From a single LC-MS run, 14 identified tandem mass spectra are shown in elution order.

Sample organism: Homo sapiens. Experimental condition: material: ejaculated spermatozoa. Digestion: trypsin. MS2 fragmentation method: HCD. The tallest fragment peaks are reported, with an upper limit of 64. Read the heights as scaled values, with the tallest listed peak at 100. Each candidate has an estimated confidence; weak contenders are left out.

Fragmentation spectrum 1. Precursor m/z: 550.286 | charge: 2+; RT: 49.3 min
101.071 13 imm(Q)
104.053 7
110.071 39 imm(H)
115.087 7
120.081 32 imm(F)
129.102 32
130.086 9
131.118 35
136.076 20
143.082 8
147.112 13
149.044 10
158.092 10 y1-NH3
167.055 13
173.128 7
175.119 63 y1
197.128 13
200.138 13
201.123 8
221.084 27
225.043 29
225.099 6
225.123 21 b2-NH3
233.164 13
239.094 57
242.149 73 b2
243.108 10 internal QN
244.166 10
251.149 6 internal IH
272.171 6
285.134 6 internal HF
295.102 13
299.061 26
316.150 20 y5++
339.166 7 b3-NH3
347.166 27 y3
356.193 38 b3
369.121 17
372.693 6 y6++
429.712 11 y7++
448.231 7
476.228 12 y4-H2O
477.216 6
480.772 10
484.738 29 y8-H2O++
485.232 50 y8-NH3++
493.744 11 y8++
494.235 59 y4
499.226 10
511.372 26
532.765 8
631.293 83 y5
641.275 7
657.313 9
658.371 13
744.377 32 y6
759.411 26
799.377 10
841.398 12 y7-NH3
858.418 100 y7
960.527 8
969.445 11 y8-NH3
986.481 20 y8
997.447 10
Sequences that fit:
1. IQNIHFGDR: 99%
Molecular formula: C48H74N16O14
Share of listed intensity explained: 59%
Cleavages seen: 7 of 8

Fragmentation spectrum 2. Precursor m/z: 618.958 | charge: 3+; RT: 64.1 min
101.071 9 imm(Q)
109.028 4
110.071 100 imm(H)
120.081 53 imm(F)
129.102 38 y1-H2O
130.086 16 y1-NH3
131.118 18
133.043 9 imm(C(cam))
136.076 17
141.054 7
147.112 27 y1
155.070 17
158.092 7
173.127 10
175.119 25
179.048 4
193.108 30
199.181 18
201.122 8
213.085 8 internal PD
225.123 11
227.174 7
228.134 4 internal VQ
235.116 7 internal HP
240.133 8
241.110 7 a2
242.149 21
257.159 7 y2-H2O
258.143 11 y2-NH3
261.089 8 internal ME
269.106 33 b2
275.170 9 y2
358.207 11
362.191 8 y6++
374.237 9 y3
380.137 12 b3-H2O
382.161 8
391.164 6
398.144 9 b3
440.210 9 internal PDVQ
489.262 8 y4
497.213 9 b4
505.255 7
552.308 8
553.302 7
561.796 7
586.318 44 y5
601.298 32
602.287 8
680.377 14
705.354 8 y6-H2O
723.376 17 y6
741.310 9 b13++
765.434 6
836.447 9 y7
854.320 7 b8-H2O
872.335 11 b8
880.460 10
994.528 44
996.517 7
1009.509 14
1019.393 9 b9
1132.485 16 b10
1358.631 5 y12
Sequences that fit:
1. HMEVGGC(+57.02)TFIHPDVQK: 99%
Molecular formula: C80H123N23O24S2
Share of listed intensity explained: 58%
Cleavages seen: 11 of 15

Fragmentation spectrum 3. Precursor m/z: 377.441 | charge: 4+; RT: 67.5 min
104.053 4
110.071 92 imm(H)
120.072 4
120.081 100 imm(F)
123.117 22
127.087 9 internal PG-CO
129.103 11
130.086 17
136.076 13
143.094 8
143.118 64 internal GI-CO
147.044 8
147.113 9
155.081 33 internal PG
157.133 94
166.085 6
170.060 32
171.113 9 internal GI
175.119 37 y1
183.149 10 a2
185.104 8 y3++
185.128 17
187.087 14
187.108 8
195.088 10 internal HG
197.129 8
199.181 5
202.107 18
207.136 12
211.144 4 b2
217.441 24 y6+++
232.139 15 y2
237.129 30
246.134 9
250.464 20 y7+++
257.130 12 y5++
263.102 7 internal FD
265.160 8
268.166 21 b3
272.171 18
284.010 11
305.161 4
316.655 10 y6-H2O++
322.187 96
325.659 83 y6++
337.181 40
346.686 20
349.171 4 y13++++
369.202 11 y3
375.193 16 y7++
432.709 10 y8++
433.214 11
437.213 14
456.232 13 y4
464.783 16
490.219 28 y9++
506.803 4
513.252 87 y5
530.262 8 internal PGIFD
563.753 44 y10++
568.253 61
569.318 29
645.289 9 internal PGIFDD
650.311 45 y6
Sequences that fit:
1. LPGIFDDVHGSHGR: 99%
Molecular formula: C66H99N21O20
Share of listed intensity explained: 55%
Cleavages seen: 13 of 13

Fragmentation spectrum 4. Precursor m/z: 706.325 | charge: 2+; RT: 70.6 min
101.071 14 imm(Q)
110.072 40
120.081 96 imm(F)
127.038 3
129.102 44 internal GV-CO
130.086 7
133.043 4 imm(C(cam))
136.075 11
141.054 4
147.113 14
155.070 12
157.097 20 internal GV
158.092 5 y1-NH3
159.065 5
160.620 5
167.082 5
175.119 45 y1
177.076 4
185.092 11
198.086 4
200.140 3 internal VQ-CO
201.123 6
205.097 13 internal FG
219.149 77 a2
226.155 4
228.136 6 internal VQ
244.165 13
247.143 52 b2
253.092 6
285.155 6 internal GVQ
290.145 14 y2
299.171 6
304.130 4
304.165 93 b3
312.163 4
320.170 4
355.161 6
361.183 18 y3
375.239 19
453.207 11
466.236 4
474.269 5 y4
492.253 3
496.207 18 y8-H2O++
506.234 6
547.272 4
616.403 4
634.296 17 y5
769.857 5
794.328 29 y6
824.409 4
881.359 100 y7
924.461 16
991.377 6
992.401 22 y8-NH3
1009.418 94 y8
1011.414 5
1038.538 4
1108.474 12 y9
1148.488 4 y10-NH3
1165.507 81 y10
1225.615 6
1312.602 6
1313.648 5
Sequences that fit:
1. VFGVQSC(+57.02)C(+57.02)LADR: 99%
Molecular formula: C58H94N18O19S2
Share of listed intensity explained: 76%
Cleavages seen: 10 of 11

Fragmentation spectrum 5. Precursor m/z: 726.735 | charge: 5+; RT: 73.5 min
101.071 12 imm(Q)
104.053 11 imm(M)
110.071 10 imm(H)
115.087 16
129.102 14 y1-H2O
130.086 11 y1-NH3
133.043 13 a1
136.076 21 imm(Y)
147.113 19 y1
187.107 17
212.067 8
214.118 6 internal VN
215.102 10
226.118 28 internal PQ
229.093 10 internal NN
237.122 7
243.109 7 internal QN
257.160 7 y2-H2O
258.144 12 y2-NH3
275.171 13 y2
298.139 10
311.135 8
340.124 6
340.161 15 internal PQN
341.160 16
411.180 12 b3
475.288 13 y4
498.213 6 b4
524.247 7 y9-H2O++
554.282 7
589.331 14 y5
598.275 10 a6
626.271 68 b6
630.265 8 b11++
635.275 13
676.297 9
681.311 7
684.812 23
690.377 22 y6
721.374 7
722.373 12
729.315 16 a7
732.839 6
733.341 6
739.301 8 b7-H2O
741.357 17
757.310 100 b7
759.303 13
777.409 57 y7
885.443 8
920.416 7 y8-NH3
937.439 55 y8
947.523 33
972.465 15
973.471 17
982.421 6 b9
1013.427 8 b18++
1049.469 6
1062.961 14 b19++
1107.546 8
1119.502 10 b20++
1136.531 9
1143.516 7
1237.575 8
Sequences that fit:
1. C(+57.02)IHSGAMPQNYQDSLGHEVIVNNQC(+57.02)STNSLQK: 99%
Molecular formula: C149H237N47O53S3
Share of listed intensity explained: 66%
Cleavages seen: 16 of 31

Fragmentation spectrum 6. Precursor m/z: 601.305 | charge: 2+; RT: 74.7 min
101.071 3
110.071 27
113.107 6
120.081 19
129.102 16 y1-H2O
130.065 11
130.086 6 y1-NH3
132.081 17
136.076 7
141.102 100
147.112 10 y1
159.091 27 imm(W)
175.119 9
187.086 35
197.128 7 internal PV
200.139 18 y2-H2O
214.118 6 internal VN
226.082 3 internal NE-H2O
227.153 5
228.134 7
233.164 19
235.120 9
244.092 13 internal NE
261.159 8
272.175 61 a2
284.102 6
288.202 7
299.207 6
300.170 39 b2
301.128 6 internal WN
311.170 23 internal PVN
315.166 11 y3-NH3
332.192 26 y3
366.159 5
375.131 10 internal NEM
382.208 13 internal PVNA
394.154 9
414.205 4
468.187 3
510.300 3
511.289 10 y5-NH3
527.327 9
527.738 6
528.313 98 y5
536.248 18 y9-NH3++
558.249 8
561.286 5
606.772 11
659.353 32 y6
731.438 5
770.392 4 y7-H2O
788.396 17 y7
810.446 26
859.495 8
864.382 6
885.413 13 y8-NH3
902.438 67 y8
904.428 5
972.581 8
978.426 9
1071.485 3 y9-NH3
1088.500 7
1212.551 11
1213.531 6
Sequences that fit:
1. LWNEMPVNAK: 99%
Molecular formula: C54H84N14O15S
Share of listed intensity explained: 55%
Cleavages seen: 6 of 9

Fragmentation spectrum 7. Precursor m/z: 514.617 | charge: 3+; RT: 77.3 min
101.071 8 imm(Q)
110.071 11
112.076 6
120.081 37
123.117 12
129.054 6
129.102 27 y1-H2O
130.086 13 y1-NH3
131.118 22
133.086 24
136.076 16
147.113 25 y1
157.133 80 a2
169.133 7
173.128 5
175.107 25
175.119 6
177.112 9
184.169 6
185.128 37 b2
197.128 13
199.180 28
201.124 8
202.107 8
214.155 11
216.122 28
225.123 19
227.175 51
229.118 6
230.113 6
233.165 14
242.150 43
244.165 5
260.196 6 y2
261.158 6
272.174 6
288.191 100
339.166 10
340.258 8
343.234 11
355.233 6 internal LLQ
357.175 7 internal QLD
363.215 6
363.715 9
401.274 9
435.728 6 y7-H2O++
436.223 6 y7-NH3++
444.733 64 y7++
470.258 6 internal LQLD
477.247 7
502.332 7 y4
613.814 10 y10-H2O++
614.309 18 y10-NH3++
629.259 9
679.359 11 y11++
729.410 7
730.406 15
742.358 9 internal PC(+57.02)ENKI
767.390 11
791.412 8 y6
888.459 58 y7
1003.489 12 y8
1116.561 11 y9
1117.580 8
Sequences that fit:
1. ALLQLDPC(+57.02)ENKIK: 99%
Molecular formula: C67H116N18O21S
Share of listed intensity explained: 40%
Cleavages seen: 8 of 12

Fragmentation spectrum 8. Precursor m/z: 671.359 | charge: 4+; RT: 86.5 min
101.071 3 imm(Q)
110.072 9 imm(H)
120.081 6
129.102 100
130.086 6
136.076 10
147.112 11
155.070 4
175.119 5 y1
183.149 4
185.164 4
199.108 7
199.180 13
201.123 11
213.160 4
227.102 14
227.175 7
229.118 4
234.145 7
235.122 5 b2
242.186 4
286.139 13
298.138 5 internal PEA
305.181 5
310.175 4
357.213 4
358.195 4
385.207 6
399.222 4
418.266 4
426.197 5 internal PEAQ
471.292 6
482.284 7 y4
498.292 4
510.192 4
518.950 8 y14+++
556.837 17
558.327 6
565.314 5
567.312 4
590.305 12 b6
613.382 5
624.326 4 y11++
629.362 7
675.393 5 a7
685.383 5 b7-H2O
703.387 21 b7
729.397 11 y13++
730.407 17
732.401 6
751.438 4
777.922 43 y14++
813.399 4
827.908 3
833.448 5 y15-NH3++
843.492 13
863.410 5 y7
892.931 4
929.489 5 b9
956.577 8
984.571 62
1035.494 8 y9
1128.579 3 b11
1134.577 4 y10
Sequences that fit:
1. HPGIANLPEAQPPILVTAHEDGHLR: 99%
Molecular formula: C119H188N36O35
Share of listed intensity explained: 29%
Cleavages seen: 12 of 24

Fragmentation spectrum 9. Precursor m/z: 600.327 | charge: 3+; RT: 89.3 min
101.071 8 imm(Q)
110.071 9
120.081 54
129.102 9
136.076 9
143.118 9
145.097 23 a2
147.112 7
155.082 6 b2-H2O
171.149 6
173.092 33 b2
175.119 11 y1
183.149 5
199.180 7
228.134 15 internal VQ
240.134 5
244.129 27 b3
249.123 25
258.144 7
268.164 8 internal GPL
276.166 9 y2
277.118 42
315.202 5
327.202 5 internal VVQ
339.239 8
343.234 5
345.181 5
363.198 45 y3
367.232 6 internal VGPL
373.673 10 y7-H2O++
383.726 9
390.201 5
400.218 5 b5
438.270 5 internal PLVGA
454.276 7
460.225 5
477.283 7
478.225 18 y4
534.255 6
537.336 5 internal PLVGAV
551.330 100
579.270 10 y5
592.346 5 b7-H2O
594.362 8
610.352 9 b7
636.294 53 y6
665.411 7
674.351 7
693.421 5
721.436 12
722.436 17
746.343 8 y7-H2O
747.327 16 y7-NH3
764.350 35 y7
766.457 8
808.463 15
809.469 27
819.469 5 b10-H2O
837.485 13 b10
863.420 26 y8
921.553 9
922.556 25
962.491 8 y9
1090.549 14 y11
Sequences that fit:
1. TAAVGPLVGAVVQGTN(+0.98)STR: 99%
Molecular formula: C76H131N23O27
Share of listed intensity explained: 47%
Cleavages seen: 14 of 18

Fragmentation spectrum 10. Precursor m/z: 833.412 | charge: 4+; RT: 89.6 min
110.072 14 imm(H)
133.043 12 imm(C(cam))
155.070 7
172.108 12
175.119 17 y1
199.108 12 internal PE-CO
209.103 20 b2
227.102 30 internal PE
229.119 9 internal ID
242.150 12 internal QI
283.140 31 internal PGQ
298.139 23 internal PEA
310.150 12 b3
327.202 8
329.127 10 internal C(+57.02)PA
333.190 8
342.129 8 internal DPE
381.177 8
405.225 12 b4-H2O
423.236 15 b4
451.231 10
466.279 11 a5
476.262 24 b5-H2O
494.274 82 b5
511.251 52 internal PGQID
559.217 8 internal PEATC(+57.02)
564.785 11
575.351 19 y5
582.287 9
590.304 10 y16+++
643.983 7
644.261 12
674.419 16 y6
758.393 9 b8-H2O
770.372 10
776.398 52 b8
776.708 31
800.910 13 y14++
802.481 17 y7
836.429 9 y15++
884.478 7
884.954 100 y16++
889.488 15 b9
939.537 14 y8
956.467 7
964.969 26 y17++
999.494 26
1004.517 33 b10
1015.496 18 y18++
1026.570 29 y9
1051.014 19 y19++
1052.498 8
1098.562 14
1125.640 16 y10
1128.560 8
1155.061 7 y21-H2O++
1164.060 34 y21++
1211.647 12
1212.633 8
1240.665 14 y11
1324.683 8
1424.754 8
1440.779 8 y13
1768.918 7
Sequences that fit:
1. AHTLAPGQIDPEATC(+57.02)PAC(+57.02)SLDVSHQVSTLVR: 99%
Molecular formula: C140H228N42O48S2
Share of listed intensity explained: 78%
Cleavages seen: 22 of 30

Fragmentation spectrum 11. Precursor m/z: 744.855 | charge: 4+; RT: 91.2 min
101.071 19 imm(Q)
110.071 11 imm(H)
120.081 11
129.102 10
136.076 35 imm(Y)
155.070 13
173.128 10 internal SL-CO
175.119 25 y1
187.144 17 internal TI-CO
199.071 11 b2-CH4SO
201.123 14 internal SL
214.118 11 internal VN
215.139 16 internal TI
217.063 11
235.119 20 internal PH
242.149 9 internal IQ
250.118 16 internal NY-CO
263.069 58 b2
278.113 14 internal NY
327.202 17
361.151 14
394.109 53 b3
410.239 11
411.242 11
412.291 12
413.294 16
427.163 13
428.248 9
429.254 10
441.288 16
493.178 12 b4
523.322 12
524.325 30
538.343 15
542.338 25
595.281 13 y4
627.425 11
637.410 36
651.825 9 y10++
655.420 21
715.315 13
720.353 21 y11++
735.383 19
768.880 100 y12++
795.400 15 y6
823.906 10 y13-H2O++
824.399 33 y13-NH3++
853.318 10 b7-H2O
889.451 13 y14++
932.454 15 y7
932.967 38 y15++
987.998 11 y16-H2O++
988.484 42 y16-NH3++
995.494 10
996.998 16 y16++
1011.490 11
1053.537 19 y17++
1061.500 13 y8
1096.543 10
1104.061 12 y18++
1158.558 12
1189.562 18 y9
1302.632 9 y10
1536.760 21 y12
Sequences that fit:
1. M(+15.99)DMVNYTIQSLQPHLQEHSIQYER: 95%
Molecular formula: C128H198N36O42S2
Share of listed intensity explained: 67%
Cleavages seen: 17 of 23

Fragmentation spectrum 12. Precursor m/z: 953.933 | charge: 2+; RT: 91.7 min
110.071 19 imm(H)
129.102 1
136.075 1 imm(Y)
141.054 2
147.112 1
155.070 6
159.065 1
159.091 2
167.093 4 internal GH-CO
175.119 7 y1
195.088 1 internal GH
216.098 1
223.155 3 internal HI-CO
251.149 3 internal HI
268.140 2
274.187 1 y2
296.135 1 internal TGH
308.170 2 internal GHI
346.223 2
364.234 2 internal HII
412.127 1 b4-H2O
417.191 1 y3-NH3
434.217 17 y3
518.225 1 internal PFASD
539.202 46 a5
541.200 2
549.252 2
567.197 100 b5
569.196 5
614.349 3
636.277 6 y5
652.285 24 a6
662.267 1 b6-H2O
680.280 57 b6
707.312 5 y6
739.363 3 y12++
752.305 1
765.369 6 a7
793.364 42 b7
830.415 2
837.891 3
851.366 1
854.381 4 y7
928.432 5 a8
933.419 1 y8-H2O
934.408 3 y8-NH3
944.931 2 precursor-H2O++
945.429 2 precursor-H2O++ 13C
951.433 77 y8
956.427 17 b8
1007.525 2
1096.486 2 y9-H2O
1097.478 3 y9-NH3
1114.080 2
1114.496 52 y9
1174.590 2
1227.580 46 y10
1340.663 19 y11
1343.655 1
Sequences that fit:
1. (-17.03)-QC(+57.02)TGHIIYPFASDC(+57.02)VR: 99%
Molecular formula: C83H123N23O25S2
Share of listed intensity explained: 93%
Cleavages seen: 11 of 15

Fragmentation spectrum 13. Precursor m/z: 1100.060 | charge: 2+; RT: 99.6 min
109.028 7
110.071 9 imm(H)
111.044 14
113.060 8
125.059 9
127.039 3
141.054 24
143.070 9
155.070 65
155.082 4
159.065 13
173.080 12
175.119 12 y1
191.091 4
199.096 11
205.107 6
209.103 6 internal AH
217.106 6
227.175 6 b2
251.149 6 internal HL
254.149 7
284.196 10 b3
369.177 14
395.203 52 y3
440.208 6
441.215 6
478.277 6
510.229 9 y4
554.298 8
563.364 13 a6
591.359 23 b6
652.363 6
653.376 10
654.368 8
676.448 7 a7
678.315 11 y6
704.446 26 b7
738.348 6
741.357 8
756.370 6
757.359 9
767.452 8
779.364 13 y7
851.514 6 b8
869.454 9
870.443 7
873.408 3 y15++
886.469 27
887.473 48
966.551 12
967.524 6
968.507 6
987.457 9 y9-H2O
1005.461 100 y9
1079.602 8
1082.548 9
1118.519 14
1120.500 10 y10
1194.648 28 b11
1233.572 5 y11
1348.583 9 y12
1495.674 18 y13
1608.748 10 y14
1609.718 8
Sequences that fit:
1. LLGVAHLFDLDPETPAN(+0.98)GYR: 99%
Molecular formula: C100H151N25O31
Share of listed intensity explained: 47%
Cleavages seen: 14 of 19

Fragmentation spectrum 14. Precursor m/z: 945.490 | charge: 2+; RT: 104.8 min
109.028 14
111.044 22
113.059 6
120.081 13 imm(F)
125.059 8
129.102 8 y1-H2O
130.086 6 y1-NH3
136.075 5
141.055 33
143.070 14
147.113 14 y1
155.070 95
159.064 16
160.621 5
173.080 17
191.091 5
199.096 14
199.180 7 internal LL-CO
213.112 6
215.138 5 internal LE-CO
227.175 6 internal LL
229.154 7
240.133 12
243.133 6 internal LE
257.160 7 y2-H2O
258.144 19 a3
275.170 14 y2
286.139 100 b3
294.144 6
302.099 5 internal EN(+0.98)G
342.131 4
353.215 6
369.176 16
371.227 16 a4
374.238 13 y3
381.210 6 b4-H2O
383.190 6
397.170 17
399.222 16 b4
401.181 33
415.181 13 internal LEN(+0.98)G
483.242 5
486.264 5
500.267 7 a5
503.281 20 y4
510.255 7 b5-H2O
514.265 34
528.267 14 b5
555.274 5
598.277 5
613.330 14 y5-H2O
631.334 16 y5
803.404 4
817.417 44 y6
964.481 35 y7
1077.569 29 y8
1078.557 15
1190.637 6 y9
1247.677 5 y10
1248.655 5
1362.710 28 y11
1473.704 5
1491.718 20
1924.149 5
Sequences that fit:
1. GDLLEN(+0.98)GLLFWQEVQK: 99%
Molecular formula: C87H132N20O27
Share of listed intensity explained: 51%
Cleavages seen: 13 of 15